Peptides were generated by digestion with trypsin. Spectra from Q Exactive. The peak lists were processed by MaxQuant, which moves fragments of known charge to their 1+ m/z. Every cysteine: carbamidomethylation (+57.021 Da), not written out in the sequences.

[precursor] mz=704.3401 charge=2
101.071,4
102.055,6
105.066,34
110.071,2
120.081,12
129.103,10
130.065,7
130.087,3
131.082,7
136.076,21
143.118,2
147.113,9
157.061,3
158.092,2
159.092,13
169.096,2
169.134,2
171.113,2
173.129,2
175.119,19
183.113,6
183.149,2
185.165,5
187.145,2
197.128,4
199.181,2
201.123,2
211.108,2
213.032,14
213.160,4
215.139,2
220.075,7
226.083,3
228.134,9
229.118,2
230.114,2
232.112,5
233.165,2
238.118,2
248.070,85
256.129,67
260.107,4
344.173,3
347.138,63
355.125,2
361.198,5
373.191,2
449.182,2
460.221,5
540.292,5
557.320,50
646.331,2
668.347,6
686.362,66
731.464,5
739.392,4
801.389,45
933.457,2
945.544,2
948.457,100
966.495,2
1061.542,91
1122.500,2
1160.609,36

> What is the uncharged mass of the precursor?
The neutral mass is 1406.666 Da, from (m/z − 1.00728) × 2.

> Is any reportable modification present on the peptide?
No, none.

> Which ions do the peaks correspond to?
| m/z | ion |
|---|---|
| 175.119 | y1 +R |
| 361.198 | y2 +W |
| 557.320 | y4 +PV |
| 686.362 | y5 +E |
| 801.389 | y6 +D |
| 948.457 | y7 +F |
| 1061.542 | y8 +L |
| 1160.609 | y9 +V |
| 248.070 | b2 +SC |
| 347.138 | b3 +V |
| 460.221 | b4 +L |
| 158.092 | y1-NH3 |
| 344.173 | y2-NH3 |
| 540.292 | y4-NH3 |
| 668.347 | y5-H2O |
| 220.075 | a2 |
| 169.134 | int. PV-CO |
| 185.165 | int. VL-CO |
| 197.128 | int. PV |
| 213.160 | int. VL |
| 232.112 | int. CV-CO |
| 260.107 | int. CV |
| 373.191 | int. CVL |
| 102.055 | immonium E |
| 120.081 | immonium F |
| 159.092 | immonium W |

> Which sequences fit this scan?
SCVLFDEPVWR (near certain)

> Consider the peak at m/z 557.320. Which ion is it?
Ion: y4. m/z: 557.320. Corresponds to the last 4 residues (PVWR), charge 1+.

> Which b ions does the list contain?
b2, b3 and b4.

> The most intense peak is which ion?
The ion observed at m/z 948.457 is y7. It represents the last 7 residues (FDEPVWR), charge 1+.